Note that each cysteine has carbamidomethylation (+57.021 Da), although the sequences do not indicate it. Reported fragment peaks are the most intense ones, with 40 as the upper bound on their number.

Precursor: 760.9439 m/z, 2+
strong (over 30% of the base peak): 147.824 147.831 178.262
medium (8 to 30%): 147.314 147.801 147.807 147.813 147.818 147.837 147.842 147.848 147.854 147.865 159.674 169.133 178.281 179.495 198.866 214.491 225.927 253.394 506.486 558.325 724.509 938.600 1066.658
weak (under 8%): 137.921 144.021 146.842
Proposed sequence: (-17.03)-QFPVGADVPLLILR, 60%
Precursor neutral mass: 1519.873 Da
Matched peaks:
y6	724.509
y8	938.600
y10	1066.658

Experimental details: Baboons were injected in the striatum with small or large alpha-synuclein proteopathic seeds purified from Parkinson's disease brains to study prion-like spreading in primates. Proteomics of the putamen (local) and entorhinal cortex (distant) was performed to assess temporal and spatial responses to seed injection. The sample: organism: Papio (baboon). The proteins underwent trypsin digestion. Fragmentation was carried out by HCD, with Orbitrap Fusion Lumos as the instrument.